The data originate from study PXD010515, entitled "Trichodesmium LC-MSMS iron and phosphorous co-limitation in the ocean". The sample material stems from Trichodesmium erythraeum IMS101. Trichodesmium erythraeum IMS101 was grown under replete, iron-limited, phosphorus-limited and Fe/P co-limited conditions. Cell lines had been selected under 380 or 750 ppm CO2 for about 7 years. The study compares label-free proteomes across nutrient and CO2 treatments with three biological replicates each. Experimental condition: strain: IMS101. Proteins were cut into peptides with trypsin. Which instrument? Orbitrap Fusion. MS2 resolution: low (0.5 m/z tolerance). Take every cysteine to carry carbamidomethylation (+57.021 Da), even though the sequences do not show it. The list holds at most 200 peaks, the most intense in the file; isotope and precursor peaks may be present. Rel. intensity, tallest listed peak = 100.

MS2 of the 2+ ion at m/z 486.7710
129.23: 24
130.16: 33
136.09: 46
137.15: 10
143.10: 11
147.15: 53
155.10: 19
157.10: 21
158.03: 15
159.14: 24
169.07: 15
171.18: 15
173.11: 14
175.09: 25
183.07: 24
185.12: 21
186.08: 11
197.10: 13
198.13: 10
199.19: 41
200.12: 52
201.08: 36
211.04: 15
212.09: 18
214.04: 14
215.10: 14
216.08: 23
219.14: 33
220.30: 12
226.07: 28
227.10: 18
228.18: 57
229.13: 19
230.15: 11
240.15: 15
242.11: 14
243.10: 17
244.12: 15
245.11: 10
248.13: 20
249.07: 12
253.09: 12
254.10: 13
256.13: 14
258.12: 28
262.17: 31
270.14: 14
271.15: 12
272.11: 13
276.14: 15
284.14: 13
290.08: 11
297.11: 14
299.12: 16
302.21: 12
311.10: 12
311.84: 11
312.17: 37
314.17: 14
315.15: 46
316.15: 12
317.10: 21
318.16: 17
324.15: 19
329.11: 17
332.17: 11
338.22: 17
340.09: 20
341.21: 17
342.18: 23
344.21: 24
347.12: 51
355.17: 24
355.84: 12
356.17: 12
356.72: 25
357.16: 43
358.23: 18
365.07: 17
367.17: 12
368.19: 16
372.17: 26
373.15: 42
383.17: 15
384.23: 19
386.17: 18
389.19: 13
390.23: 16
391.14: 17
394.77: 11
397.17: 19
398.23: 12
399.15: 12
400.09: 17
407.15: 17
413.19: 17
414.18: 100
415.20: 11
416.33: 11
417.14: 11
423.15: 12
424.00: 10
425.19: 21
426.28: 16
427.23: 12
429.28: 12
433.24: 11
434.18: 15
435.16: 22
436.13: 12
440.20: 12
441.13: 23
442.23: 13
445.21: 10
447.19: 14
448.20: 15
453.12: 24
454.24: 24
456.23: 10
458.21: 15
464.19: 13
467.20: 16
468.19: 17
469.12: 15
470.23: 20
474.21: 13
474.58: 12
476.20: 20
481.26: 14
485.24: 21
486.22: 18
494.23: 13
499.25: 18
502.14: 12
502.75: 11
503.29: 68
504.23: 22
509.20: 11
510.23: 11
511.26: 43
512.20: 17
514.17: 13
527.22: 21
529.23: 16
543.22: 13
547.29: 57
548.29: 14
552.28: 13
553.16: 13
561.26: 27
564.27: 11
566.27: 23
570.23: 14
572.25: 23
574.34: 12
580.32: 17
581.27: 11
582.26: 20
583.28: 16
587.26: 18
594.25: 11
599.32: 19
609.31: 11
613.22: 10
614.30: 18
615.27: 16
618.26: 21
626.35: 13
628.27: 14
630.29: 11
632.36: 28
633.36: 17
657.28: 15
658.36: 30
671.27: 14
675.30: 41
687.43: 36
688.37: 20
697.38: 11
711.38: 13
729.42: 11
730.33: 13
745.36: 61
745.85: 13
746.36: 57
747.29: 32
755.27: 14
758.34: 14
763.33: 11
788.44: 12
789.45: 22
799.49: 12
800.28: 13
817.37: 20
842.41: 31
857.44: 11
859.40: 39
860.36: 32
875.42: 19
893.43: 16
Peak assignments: y1 +K (147.15) | y2 +D (262.17) | y3 +Q (390.23) | y4 +L (503.29) | y5 +E (632.36) | y6 +L (745.36) | y7 +N (859.40) | b2 +IN (228.18) | b3 +L (341.21) | b4 +E (470.23) | b6 +LQ (711.38) | a2 (200.12) | y6^2+ or y3-NH3 (373.15) | y4 isotope (504.23)
First choice: INLELQDK
Estimated probability: 0.99
Chemical formula: C42H73N11O15; Calculated monoisotopic mass: 971.5288 Da; Error: -1.3 ppm; Bonds covered: 7 of 7; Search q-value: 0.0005; Source protein: Phosphate ABC transporter permease (Tery_3744, Q10Y77); Observed mass: 971.527 Da; Order taken from the database: none